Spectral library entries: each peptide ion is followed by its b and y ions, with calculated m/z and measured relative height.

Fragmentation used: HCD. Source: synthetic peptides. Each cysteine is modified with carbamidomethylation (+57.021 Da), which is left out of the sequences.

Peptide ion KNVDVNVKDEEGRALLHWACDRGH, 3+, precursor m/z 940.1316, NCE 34
156.08: 999 "y1"
213.10: 90 "y2"
243.15: 160 "b2"
342.21: 190 "b3"
369.20: 440 "y3"
457.24: 330 "b4"
484.23: 120 "y4"
556.31: 200 "b5"
715.29: 120 "y6"
769.42: 110 "b7"
774.88: 130 "y13++"
839.40: 150 "y14++"
901.37: 200 "y7"
903.93: 569 "y15++"
959.51: 90 "b17++"
961.44: 430 "y16++"
1025.49: 420 "y17++"
1038.43: 100 "y8"
1075.02: 210 "y18++"
1132.04: 519 "y19++"
1181.58: 280 "y20++"
1239.09: 340 "y21++"
1288.62: 170 "y22++"
1345.65: 220 "y23++"

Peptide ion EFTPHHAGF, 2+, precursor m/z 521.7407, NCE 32
166.09: 629 "y1"
223.11: 240 "y2"
277.12: 360 "b2"
284.63: 70 "y5++"
294.14: 70 "y3"
333.16: 629 "y6++"
375.17: 30 "b6++"
378.17: 40 "b3"
383.69: 110 "y7++"
431.20: 669 "y4"
568.26: 430 "y5"
665.32: 999 "y6"
766.36: 250 "y7"
877.40: 100 "b8"

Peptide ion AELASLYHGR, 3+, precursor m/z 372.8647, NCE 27
175.12: 80 "y1"
185.10: 70 "y3++"
201.09: 649 "b2"
232.14: 240 "y2"
266.63: 230 "y4++"
314.17: 40 "b3"
323.18: 220 "y5++"
366.69: 639 "y6++"
369.20: 609 "y3"
402.21: 589 "y7++"
458.75: 210 "y8++"
523.27: 20 "y9++"
532.26: 999 "y4"
645.35: 330 "y5"
732.38: 869 "y6"
803.42: 430 "y7"

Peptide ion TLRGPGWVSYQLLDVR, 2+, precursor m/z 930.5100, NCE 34
175.12: 133 "y1"
215.14: 33 "b2"
274.19: 999 "y2"
371.24: 83 "b3"
389.21: 33 "y3"
428.26: 17 "b4"
768.42: 17 "b7"
867.48: 33 "b8"
906.50: 17 "y7"
954.52: 33 "b9"
993.54: 67 "y8"
1092.60: 50 "y9"
1117.58: 17 "b10"
1245.64: 33 "b11"
1335.71: 17 "y11"
1432.76: 33 "y12"
1471.81: 33 "b13"
1489.78: 117 "y13"
1586.83: 466 "b14"

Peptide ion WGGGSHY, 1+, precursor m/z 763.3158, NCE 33
182.08: 50 "y1"
301.13: 210 "b3"
319.14: 999 "y2"
406.17: 190 "y3"
445.18: 50 "b5"
463.19: 130 "y4"
520.22: 290 "y5"
577.24: 390 "y6"
582.24: 579 "b6"

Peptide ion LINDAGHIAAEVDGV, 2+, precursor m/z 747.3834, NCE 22
118.09: 106 "y1"
175.11: 363 "y2"
227.18: 379 "b2"
290.13: 818 "y3"
341.22: 91 "b3"
389.20: 439 "y4"
453.25: 15 "b9++"
456.25: 91 "b4"
488.76: 45 "b10++"
518.25: 197 "y5"
527.28: 61 "b5"
553.29: 696 "b11++"
589.28: 151 "y6"
602.82: 379 "b12++"
634.30: 91 "y13++"
660.32: 999 "y7"
688.84: 545 "b14++"
690.84: 30 "y14++"
721.36: 76 "b7"
773.40: 15 "y8"
834.45: 182 "b8"
905.48: 394 "b9"
967.48: 76 "y10"
976.52: 394 "b10"
1038.52: 45 "y11"
1105.56: 818 "b11"
1153.55: 61 "y12"
1204.63: 741 "b12"
1267.59: 227 "y13"
1319.66: 136 "b13"
1376.68: 91 "b14"

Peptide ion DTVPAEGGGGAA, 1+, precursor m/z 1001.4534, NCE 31
217.08: 20 "b2"
316.15: 30 "b3"
332.16: 20 "y5"
389.18: 60 "y6"
484.24: 10 "b5"
518.22: 90 "y7"
589.26: 30 "y8"
613.28: 30 "b6"
686.31: 999 "y9"
785.38: 40 "y10"
841.37: 10 "b10"
912.41: 10 "b11"

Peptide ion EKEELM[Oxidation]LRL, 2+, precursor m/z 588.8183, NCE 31
132.10: 20 "y1"
258.14: 80 "b2"
288.20: 140 "y2"
387.19: 160 "b3"
401.29: 180 "y3"
516.23: 30 "b4"
523.27: 190 "b8++"
524.30: 320 "y8++"
548.32: 450 "y4"
629.31: 20 "b5"
661.41: 380 "y5"
790.45: 519 "y6"
919.49: 999 "y7"

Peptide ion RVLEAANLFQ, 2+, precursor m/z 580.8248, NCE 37
147.08: 589 "y1"
294.14: 256 "y2"
434.26: 51 "b8++"
498.30: 141 "b4"
507.79: 26 "b9++"
569.34: 205 "b5"
640.38: 256 "b6"
754.42: 999 "b7"
867.50: 397 "b8"
1014.57: 115 "b9"

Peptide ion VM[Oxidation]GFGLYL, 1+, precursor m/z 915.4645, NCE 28
247.11: 380 "b2"
295.17: 285 "y2"
304.13: 404 "b3"
451.20: 309 "b4"
508.22: 250 "b5"
621.31: 999 "b6"
669.36: 178 "y6"
784.37: 428 "b7"
816.40: 71 "y7"

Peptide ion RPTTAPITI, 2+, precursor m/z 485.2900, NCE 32
132.10: 310 "y1"
233.15: 659 "y2"
254.16: 10 "b2"
264.15: 40 "b5++"
312.68: 200 "b6++"
419.74: 100 "b8++"
443.29: 20 "y4"
456.26: 40 "b4"
527.29: 879 "b5"
624.35: 60 "b6"
737.43: 999 "b7"
838.48: 300 "b8"

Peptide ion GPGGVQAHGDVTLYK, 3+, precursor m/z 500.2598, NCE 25
147.11: 30 "y1"
155.08: 110 "b2"
212.10: 30 "b3"
269.12: 10 "b4"
310.18: 30 "y2"
368.19: 20 "b5"
466.75: 30 "y8++"
502.26: 20 "y9++"
566.29: 50 "y10++"
615.83: 50 "y11++"
623.38: 10 "y5"
644.34: 110 "y12++"
672.85: 999 "y13++"
721.38: 10 "y14++"
795.42: 50 "y7"
932.48: 20 "y8"
1003.52: 20 "y9"